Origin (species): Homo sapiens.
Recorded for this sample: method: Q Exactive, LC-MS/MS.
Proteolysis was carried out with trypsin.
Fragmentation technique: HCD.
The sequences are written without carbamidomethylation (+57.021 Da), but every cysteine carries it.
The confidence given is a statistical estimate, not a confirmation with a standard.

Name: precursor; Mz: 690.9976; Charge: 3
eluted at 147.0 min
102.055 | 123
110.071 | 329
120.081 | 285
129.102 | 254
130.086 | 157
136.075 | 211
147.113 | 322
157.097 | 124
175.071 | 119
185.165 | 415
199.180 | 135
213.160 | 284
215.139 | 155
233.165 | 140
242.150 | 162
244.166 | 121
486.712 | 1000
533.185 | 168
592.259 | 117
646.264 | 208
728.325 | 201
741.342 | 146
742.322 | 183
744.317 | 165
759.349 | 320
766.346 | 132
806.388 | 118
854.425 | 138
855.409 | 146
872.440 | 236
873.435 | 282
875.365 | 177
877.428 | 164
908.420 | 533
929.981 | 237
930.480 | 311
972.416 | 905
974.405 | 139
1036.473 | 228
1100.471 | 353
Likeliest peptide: DSNTDILLVGAPMYM[+15.9949]GTEK
Confidence in the match: 60%
Other candidates: DSNTDILLVGAPM[+15.9949]YMGTEK (confidence 35%)
From protein: Integrin alpha-1 (ITGA1, P56199) | Species: Homo sapiens
Fragment annotation for the leading candidate: 102.06 Imm-E | 129.10 y1-H2O | 130.09 y1-NH3 | 136.08 Imm-Y | 147.11 y1 | 157.10 internal-VG | 175.07 a2 | 185.17 internal-LV-CO | 213.16 internal-LV | 486.71 y8++ | 533.19 b5 | 646.26 b6 | 741.34 b7-H2O | 742.32 b7-NH3 | 744.32 y6 | 759.35 b7 | 854.43 b8-H2O | 855.41 b8-NH3 | 872.44 b8 | 875.37 y7 | 908.42 y8-CH4SO | 972.42 y8 | 1036.47 y10-CH4SO | 1100.47 y10